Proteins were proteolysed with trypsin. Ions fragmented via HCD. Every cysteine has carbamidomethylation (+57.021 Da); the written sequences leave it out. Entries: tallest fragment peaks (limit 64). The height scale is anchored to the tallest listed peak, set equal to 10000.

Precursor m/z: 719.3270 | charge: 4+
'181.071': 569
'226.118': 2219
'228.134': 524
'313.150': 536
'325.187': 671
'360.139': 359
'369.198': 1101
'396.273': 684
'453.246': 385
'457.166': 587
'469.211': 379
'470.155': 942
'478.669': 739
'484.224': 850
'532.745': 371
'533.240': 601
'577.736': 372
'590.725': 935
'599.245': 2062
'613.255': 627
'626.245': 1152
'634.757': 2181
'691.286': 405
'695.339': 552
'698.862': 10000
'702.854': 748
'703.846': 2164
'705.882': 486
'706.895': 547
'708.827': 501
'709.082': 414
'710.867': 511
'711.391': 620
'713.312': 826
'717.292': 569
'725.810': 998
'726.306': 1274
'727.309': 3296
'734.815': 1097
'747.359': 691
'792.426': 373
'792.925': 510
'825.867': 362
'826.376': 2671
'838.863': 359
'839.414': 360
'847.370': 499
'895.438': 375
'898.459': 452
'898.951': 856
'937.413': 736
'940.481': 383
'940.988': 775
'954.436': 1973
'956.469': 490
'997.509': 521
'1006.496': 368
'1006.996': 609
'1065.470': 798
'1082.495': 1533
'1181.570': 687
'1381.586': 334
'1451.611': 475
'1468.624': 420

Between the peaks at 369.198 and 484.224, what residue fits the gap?
The match is aspartate (D): gap 115.026, residue mass 115.027.

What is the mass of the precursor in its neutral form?
The neutral mass is 2873.279 Da, from (m/z − 1.00728) × 4.

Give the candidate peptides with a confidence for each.
(carb)-HCAYEHDIQALSPQVQQVQDDGHR - 0.99

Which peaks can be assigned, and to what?
181.07 b1, 226.12 int(PQ), 228.13 int(QV), 313.15 int(SPQ), 325.19 int(PQV), 369.20 y3, 453.25 int(PQVQ), 469.21 y8-NH3^2, 478.67 b7^2, 484.22 y4, 532.75 y9-H2O^2, 533.24 y9-NH3^2, 590.73 b9-NH3^2, 626.25 b10-NH3^2, 634.76 b10^2, 703.85 y12^2, 725.81 b12-H2O^2, 726.31 b12-NH3^2, 727.31 y6, 734.82 b12^2, 747.36 y13^2, 826.38 y7, 838.86 b14-NH3^2, 839.41 y15^2, 847.37 b14^2, 937.41 y8-NH3, 954.44 y8, 1065.47 y9-NH3, 1082.50 y9, 1181.57 y10, 1381.59 b11, 1468.62 b12

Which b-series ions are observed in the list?
b1, b7, b10, b11, b12 and b14.